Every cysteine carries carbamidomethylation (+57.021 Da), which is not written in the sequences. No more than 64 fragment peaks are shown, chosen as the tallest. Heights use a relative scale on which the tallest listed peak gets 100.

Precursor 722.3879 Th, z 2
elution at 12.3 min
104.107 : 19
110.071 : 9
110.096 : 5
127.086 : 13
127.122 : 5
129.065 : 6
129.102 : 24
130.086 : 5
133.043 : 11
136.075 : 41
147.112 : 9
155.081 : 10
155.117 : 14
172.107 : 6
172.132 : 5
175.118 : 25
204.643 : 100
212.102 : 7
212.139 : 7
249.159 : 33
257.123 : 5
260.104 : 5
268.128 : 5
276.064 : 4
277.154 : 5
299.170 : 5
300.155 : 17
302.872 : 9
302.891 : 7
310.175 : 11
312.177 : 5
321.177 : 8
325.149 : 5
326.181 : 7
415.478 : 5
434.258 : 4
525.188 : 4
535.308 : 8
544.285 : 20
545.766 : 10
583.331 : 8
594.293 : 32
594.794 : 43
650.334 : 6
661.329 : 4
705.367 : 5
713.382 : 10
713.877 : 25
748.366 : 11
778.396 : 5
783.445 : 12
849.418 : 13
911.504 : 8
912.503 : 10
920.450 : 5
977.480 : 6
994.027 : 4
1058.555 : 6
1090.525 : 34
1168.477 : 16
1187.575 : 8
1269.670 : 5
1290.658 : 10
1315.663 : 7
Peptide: unassigned

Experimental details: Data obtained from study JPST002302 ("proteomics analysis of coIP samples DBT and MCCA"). The sample is from Mus musculus. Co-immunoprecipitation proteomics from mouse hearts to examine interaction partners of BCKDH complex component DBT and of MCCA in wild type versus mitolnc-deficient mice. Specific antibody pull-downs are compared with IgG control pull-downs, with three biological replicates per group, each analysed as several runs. Sample details: treatment: anti-MCCA antibody pull-down. Digested with trypsin. Measured on Q Exactive (HCD).